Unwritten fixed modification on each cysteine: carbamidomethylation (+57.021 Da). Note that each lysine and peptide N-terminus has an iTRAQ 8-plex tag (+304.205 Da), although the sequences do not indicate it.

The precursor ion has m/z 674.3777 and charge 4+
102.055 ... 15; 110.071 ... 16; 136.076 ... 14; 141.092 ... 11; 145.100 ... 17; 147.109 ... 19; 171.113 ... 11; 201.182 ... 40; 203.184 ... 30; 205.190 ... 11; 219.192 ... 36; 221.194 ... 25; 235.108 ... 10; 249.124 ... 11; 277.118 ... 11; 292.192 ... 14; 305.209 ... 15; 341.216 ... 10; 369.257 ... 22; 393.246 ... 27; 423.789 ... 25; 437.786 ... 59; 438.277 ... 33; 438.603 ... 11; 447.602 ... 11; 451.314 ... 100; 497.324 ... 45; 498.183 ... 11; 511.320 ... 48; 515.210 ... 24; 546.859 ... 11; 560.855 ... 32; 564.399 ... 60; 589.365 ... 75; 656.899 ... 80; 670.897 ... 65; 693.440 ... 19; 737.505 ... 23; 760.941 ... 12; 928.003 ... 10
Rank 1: KHFVGYPTNSDFELK (confident, 99%)
Modified residues: only the fixed ones
Formula: C104[13C]21H192N29[15N]3O33
Calculated mass: 2693.4945 Da
Error: -4.8 ppm
Share of listed intensity explained: 62%
Peak assignments:
102.055 ... 15 [immonium E]; 110.071 ... 16 [immonium H]; 136.076 ... 14 [immonium Y]; 141.092 ... 11 [n/a]; 145.100 ... 17 [n/a]; 147.109 ... 19 [n/a]; 171.113 ... 11 [n/a]; 201.182 ... 40 [n/a]; 203.184 ... 30 [n/a]; 205.190 ... 11 [n/a]; 219.192 ... 36 [n/a]; 221.194 ... 25 [n/a]; 235.108 ... 10 [n/a]; 249.124 ... 11 [internal FE-CO]; 277.118 ... 11 [internal FE]; 292.192 ... 14 [b2 3+]; 305.209 ... 15 [tag ion]; 341.216 ... 10 [b3 3+]; 369.257 ... 22 [b1 2+]; 393.246 ... 27 [b5 3+]; 423.789 ... 25 [n/a]; 437.786 ... 59 [b2 2+]; 438.277 ... 33 [n/a]; 438.603 ... 11 [n/a]; 447.602 ... 11 [b6 3+]; 451.314 ... 100 [y1]; 497.324 ... 45 [n/a]; 498.183 ... 11 [n/a]; 511.320 ... 48 [b3 2+]; 515.210 ... 24 [internal PTNSD]; 546.859 ... 11 [n/a]; 560.855 ... 32 [b4 2+]; 564.399 ... 60 [y2]; 589.365 ... 75 [b5 2+]; 656.899 ... 80 [n/a]; 670.897 ... 65 [b6 2+]; 693.440 ... 19 [y3]; 737.505 ... 23 [b1]; 760.941 ... 12 [b8-H2O 2+]; 928.003 ... 10 [b11 2+]

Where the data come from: Sample species: Capra hircus. Experimental condition: strain: Anhui white goat; material: ovary; itraq mix: prepubertal and pubertal ovaries. Enzyme: trypsin. MS/MS acquired on Q Exactive HF.